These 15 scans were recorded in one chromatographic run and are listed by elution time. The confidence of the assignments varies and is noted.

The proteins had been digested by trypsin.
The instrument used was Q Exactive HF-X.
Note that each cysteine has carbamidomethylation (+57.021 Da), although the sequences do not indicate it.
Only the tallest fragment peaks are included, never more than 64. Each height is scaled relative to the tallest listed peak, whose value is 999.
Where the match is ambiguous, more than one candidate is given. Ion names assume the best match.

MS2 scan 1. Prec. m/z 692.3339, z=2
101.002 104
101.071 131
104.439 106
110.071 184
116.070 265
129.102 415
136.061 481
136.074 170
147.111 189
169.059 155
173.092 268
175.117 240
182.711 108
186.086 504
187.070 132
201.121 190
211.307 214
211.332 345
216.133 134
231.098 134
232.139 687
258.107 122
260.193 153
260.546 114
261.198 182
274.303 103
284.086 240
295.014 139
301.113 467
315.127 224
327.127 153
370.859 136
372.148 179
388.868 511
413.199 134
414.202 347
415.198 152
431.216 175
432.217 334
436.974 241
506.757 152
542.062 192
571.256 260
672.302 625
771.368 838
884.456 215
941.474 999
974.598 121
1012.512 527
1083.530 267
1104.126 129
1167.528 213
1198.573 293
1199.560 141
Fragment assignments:
y1: 175.117
y2: 232.139
y5: 571.256
y6: 672.302
y7: 771.368
y8: 884.456
y9: 941.474
y10: 1012.512
y10^2: 506.757
y12: 1198.573
b2: 186.086
b3: 301.113
b4: 372.148
b2-NH3: 169.059
b3-NH3: 284.086
internal-DA: 187.070
internal-VT: 201.121
internal-DAA: 258.107
internal-QDA: 315.127
imm(Q): 101.071
imm(H): 110.071
Best hit: GQDAAGIVTSHDGR
Probability correct: 99%
Other candidates: none in contention

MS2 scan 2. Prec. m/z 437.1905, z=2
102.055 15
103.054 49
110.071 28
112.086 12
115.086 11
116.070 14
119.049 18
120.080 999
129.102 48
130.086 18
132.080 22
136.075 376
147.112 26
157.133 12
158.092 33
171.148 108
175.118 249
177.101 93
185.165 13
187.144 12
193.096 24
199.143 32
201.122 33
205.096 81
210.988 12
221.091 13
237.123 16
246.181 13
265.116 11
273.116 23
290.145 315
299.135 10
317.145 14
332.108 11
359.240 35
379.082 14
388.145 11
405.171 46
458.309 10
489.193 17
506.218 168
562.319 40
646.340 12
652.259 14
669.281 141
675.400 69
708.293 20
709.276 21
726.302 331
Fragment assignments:
y1: 175.118
y2: 290.145
y3: 405.171
y4: 506.218
y5: 669.281
y6: 726.302
b2: 205.096
y1-NH3: 158.092
y2-NH3: 273.116
y3-NH3: 388.145
y4-NH3: 489.193
y5-NH3: 652.259
y6-H2O: 708.293
y6-NH3: 709.276
a2: 177.101
internal-GY-CO: 193.096
internal-GY: 221.091
internal-YT-CO: 237.123
internal-YT: 265.116
internal-TDD: 332.108
imm(R-NH3): 112.086
imm(F): 120.080
imm(Y): 136.075
Best hit: FGYTDDR
Probability correct: 99%
Other candidates: none in contention

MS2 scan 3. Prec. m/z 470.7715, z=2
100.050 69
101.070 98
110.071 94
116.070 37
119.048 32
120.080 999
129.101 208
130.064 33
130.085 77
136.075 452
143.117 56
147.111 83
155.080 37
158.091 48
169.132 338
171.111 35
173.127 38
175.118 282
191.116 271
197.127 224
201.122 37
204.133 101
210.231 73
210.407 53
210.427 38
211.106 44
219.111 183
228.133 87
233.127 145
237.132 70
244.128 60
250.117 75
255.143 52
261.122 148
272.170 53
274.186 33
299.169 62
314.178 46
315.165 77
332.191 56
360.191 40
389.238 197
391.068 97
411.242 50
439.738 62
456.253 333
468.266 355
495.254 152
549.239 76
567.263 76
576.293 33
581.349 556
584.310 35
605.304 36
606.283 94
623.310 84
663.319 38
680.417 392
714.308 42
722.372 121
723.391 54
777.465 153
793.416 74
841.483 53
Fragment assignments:
y1: 175.118
y2: 274.186
y3: 411.242
y4: 468.266
y5: 581.349
y6: 680.417
y7: 777.465
y7^2: 389.238
b2: 261.122
b3: 360.191
y1-NH3: 158.091
a2: 233.127
imm(H): 110.071
imm(Y): 136.075
Best hit: YPVIGHVR
Probability correct: 99%
Other candidates: none in contention
Probable second peptide in the scan: FAVQYQGK [z=2] - y1 147.111, y2 204.133, b2 219.111, y3 332.191, y4 495.254, y5 623.310, y7 793.416

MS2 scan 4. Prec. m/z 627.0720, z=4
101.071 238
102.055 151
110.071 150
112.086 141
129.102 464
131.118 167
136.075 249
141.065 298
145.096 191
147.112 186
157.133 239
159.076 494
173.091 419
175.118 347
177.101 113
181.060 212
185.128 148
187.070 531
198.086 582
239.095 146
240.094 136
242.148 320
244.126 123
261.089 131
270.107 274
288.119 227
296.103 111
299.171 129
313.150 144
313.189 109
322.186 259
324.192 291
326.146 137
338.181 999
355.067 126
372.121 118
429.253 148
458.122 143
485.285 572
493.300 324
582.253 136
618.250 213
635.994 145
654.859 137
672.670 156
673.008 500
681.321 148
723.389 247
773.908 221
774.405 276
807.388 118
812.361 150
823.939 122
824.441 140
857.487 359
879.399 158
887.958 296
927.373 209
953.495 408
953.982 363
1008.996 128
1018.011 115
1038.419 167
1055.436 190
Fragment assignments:
y1: 175.118
y4: 485.285
y7: 857.487
y7^2: 429.253
y8^2: 493.300
y11^2: 654.859
y12^2: 723.389
y13^2: 773.908
y15^2: 887.958
y16^2: 953.495
y16^3: 635.994
b2: 187.070
b3: 288.119
y17-NH3^2: 1008.996
b3-H2O: 270.107
a2: 159.076
internal-VTH: 338.181
imm(Q): 101.071
imm(E): 102.055
imm(H): 110.071
imm(R-NH3): 112.086
y13^2 iso1: 774.405
Best hit: GETALQMEVTHAHDKPFKPVNR
Probability correct: 99%
Other candidates: none in contention

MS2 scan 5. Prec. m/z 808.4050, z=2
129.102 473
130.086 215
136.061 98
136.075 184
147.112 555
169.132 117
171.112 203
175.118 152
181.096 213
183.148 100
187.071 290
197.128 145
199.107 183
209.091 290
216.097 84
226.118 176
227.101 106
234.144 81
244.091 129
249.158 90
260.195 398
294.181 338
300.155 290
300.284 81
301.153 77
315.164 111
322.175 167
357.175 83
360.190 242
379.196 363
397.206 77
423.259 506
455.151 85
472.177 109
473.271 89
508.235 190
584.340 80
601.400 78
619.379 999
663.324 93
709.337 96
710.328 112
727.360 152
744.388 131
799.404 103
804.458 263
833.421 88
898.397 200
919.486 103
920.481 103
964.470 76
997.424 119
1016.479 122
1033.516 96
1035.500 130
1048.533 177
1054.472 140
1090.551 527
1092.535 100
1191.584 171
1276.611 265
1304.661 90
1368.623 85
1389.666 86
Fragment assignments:
y1: 147.112
y2: 260.195
y3: 423.259
y5: 619.379
y7: 804.458
y8: 919.486
y9: 1033.516
y10: 1090.551
y12: 1276.611
b2: 227.101
b4: 397.206
b10: 997.424
y1-H2O: 129.102
y1-NH3: 130.086
b2-H2O: 209.091
b3-H2O: 322.175
b4-H2O: 379.196
b5-H2O: 508.235
a2: 199.107
internal-PV-CO: 169.132
internal-LG: 171.112
internal-GE: 187.071
internal-PV: 197.128
internal-QP: 226.118
internal-GEG: 244.091
internal-LGE: 300.155
internal-LGEG: 357.175
internal-PVY: 360.190
internal-PVYL: 473.271
imm(Y): 136.075
y8 iso1: 920.481
Best hit: EPLGEGNDGQPVYLK
Probability correct: 99%
Other candidates: none in contention

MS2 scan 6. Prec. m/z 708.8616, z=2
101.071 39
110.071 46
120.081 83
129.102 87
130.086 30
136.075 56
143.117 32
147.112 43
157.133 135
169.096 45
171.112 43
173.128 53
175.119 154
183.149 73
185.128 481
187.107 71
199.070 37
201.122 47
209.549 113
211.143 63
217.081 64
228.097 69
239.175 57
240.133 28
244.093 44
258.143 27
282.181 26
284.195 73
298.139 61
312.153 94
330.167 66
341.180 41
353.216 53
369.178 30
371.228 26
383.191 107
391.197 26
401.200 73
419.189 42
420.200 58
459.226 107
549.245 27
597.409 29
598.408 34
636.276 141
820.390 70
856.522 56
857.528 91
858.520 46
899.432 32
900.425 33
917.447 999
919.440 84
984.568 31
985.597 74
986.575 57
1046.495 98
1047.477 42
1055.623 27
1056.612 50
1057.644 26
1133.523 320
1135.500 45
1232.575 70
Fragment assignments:
y1: 175.119
y3: 420.200
y4: 549.245
y5: 636.276
y7: 820.390
y8: 917.447
y8^2: 459.226
y9: 1046.495
y10: 1133.523
y11: 1232.575
b2: 185.128
b3: 284.195
b4: 371.228
y8-H2O: 899.432
y8-NH3: 900.425
b4-H2O: 353.216
a2: 157.133
internal-AV-CO: 143.117
internal-VS-H2O: 169.096
internal-AV: 171.112
internal-PL-CO: 183.149
internal-VS: 187.107
internal-SE-H2O: 199.070
internal-PL: 211.143
internal-SE: 217.081
internal-AVS-H2O: 240.133
internal-EN: 244.093
internal-AVS: 258.143
internal-PLA: 282.181
internal-LASE: 401.200
Best hit: LAVSEPLASENMR
Probability correct: 99%
Other candidates: none in contention

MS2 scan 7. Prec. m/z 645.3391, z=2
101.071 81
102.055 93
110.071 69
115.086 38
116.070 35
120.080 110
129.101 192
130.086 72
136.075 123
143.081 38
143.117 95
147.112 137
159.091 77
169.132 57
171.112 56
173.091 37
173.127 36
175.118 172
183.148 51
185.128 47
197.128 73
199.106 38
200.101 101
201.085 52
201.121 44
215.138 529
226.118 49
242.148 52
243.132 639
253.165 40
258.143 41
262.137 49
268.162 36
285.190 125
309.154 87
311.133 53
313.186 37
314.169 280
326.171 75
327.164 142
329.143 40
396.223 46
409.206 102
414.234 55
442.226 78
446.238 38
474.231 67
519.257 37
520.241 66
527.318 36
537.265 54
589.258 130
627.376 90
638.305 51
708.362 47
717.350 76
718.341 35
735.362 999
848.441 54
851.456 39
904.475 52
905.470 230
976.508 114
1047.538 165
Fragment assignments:
y1: 147.112
y2: 262.137
y3: 409.206
y4: 537.265
y5: 638.305
y6: 735.362
y7: 848.441
y8: 905.470
y9: 976.508
y10: 1047.538
b2: 243.132
b3: 314.169
b5: 442.226
y1-H2O: 129.101
y1-NH3: 130.086
y4-H2O: 519.257
y4-NH3: 520.241
y6-H2O: 717.350
y6-NH3: 718.341
a2: 215.138
a5: 414.234
internal-AA-CO: 115.086
internal-AA: 143.081
internal-GI-CO: 143.117
internal-GI: 171.112
internal-EA-CO: 173.091
internal-PT: 199.106
internal-AAG: 200.101
internal-EA: 201.085
internal-AGI: 242.148
internal-GIP: 268.162
internal-PTQ-H2O: 309.154
internal-AAGI: 313.186
internal-PTQ: 327.164
internal-EAAG: 329.143
internal-PTQF: 474.231
internal-PTQFD: 589.258
imm(Q): 101.071
imm(E): 102.055
imm(F): 120.080
Best hit: LEAAGIPTQFDK
Probability correct: 99%
Other candidates: none in contention

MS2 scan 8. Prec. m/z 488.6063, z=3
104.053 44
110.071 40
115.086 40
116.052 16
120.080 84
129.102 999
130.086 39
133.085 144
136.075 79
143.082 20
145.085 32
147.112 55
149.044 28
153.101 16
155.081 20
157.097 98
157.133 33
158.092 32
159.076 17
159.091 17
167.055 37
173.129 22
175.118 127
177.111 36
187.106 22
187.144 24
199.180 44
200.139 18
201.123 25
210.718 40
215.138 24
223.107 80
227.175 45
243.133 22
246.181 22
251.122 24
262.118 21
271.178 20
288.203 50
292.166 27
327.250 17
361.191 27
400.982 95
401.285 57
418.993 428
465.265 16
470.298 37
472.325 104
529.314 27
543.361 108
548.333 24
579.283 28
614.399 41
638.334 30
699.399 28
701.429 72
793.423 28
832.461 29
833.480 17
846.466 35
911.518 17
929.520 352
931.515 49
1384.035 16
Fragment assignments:
y1: 175.118
y2: 288.203
y3: 401.285
y4: 472.325
y5: 543.361
y6: 614.399
y7: 701.429
y8: 832.461
y9: 929.520
y9^2: 465.265
y10^2: 529.314
b2: 157.097
y1-NH3: 158.092
y2-NH3: 271.178
y9-H2O: 911.518
a2: 129.102
internal-AA-CO: 115.086
internal-AA: 143.082
internal-SA: 159.076
internal-VS: 187.106
internal-LL-CO: 199.180
internal-LL: 227.175
internal-YK: 292.166
imm(M): 104.053
imm(Y): 136.075
Best hit: GVSYKPMSAAALLR
Probability correct: 99%
Other candidates: none in contention

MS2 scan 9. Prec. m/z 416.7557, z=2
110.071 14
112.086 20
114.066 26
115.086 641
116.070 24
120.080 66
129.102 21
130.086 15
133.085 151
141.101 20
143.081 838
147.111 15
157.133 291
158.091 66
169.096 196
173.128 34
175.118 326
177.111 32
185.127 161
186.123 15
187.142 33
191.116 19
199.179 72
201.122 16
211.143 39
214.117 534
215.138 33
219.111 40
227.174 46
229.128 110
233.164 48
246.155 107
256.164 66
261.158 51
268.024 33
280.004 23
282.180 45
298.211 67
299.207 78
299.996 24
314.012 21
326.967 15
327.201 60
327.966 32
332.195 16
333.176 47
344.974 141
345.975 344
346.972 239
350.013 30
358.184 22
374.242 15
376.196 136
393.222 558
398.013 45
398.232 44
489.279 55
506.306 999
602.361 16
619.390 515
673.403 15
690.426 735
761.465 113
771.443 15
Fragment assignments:
y1: 175.118
y2: 246.155
y3: 393.222
y4: 506.306
y5: 619.390
y6: 690.426
y7: 761.465
b2: 143.081
b3: 214.117
b4: 327.201
y1-NH3: 158.091
y2-NH3: 229.128
y3-NH3: 376.196
y4-NH3: 489.279
y5-NH3: 602.361
y6-NH3: 673.403
a2: 115.086
a3: 186.123
a4: 299.207
internal-AL-CO: 157.133
internal-AL: 185.127
internal-FA-CO: 191.116
internal-LL-CO: 199.179
internal-FA: 219.111
internal-LL: 227.174
internal-LF-CO: 233.164
internal-AAL: 256.164
internal-LF: 261.158
internal-ALL: 298.211
internal-LFA: 332.195
internal-LLF: 374.242
imm(R-NH3): 112.086
imm(F): 120.080
Best hit: AAALLFAR
Probability correct: 99%
Other candidates: none in contention

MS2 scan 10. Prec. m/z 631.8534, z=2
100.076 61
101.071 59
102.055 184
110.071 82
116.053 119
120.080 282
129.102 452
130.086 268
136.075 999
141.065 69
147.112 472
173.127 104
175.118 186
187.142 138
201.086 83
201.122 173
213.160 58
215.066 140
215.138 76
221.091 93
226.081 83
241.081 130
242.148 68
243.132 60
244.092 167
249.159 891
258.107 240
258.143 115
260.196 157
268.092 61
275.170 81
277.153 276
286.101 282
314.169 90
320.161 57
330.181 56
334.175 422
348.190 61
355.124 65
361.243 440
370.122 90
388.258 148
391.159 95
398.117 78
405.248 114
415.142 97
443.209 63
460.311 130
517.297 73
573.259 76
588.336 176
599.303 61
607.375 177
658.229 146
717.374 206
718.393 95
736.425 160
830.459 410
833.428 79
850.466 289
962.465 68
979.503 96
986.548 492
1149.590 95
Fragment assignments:
y1: 147.112
y2: 275.170
y3: 388.258
y4: 517.297
y5: 588.336
y6: 717.374
y7: 830.459
y9: 986.548
b2: 277.153
b3: 334.175
y1-H2O: 129.102
y1-NH3: 130.086
y2-NH3: 258.143
a2: 249.159
internal-EA: 201.086
internal-VL: 213.160
internal-LE-CO: 215.138
internal-YG: 221.091
internal-LQ: 242.148
internal-LE: 243.132
internal-LEA: 314.169
internal-YGV: 320.161
internal-LEAE: 443.209
imm(Q): 101.071
imm(E): 102.055
imm(Y): 136.075
Best hit: LYGVLEAELQK
Probability correct: 99%
Other candidates: none in contention

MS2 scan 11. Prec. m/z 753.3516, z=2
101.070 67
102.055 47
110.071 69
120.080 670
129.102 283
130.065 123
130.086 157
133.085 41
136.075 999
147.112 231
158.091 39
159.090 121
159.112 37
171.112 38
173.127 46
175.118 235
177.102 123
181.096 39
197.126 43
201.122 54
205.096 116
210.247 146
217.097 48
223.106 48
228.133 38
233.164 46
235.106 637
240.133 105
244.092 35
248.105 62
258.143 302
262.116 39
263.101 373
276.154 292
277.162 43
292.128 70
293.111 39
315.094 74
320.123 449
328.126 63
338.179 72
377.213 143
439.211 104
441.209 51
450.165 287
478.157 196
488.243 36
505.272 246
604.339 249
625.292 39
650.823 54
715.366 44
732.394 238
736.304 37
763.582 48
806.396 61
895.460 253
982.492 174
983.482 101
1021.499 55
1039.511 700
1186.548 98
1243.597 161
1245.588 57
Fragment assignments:
y1: 175.118
y3: 377.213
y4: 505.272
y5: 604.339
y6: 732.394
y7: 895.460
y8: 982.492
y9: 1039.511
y11: 1243.597
b2: 263.101
b3: 320.123
y1-NH3: 158.091
y4-NH3: 488.243
y6-NH3: 715.366
y9-H2O: 1021.499
a2: 235.106
a3: 292.128
internal-FG-CO: 177.102
internal-FG: 205.096
internal-QV: 228.133
internal-GFG: 262.116
imm(Q): 101.070
imm(F): 120.080
imm(Y): 136.075
Best hit: DFGFGSYQVQTTR
Probability correct: 99%
Other candidates: none in contention

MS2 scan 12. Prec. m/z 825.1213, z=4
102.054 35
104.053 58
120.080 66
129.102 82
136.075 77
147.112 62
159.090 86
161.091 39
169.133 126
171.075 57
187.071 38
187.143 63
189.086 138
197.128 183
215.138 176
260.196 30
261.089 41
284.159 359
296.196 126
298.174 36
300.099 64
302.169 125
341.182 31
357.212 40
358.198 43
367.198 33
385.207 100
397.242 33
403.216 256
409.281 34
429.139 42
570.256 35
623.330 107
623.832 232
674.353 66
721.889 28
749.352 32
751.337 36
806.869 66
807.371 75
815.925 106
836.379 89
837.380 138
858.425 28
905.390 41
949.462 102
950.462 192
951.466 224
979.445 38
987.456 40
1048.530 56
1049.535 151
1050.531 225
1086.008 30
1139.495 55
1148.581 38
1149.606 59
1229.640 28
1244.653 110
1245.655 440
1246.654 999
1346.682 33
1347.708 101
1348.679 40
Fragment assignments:
y1: 147.112
y7: 905.390
y9: 1139.495
y9^2: 570.256
y14^2: 806.869
b2: 187.071
y1-H2O: 129.102
b3-H2O: 300.099
b4-H2O: 429.139
a1: 102.054
imm(M): 104.053
imm(F): 120.080
imm(Y): 136.075
imm(W): 159.090
y14^2 iso1: 807.371
Best hit: EGMEYAWFNNVESKPGVGYPHAWEDQEK
Probability correct: 60%
Other candidates: none in contention

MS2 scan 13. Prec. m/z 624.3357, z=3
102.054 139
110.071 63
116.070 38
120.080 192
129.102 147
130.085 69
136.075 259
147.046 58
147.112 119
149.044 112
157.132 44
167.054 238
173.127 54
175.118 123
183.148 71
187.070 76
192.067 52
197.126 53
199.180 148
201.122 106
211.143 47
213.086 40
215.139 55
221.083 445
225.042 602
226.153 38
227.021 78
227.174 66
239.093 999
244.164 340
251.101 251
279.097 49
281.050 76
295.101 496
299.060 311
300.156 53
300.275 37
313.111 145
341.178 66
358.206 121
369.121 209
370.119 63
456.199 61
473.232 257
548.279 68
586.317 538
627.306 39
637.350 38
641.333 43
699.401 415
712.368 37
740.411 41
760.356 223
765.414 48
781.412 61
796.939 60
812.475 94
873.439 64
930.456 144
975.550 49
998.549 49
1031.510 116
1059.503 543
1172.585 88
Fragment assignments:
y1: 147.112
y2: 244.164
y3: 358.206
y4: 473.232
y5: 586.317
y6: 699.401
y7: 812.475
y9: 998.549
y13^2: 740.411
y14^2: 796.939
b2: 279.097
b4: 548.279
b6: 760.356
b7: 873.439
b8: 930.456
b9: 1059.503
b10: 1172.585
y1-H2O: 129.102
y1-NH3: 130.085
y2-H2O: 226.153
y3-NH3: 341.178
y4-NH3: 456.199
a2: 251.101
a9: 1031.510
internal-IGE: 300.156
imm(E): 102.054
imm(Y): 136.075
Best hit: DYLRPDIGEILIDNPK
Probability correct: 99%
Other candidates: none in contention

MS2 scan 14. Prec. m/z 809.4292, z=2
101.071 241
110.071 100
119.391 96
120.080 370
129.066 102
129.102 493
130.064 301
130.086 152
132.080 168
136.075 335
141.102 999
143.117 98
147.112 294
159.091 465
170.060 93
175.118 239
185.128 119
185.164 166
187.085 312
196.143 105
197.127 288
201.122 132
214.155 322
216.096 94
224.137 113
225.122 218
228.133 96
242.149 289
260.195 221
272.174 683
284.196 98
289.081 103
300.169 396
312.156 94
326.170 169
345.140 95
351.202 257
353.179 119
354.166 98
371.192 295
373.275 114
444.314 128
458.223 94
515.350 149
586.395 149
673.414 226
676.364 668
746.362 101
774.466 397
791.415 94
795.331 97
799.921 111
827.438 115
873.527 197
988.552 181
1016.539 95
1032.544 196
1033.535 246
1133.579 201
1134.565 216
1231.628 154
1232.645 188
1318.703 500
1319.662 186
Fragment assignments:
y1: 147.112
y2: 260.195
y3: 373.275
y4: 444.314
y5: 515.350
y6: 586.395
y7: 673.414
y8: 774.466
y9: 873.527
y10: 988.552
y12: 1231.628
y13: 1318.703
b2: 300.169
y1-H2O: 129.102
y1-NH3: 130.086
a2: 272.174
imm(Q): 101.071
imm(W): 159.091
Best hit: LWSDQDVTSAAALLK
Probability correct: 99%
Other candidates: none in contention

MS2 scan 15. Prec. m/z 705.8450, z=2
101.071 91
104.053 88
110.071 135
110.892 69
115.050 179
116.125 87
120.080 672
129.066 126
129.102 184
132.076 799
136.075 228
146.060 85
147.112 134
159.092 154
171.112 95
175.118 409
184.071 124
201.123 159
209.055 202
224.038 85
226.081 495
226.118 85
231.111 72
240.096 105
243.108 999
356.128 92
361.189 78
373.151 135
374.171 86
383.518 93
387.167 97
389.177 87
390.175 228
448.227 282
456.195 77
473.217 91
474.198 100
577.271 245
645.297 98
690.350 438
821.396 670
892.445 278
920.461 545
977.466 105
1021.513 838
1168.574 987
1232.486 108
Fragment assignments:
y1: 175.118
y3: 448.227
y4: 577.271
y5: 690.350
y6: 821.396
y7: 920.461
y8: 1021.513
y9: 1168.574
b2: 243.108
b3: 390.175
b2-NH3: 226.081
b3-NH3: 373.151
b4-H2O: 473.217
b4-NH3: 474.198
internal-TV: 201.123
internal-MLE: 374.171
imm(Q): 101.071
imm(M): 104.053
imm(F): 120.080
imm(W): 159.092
Best hit: NQFTVMLESWR
Probability correct: 99%
Other candidates: none in contention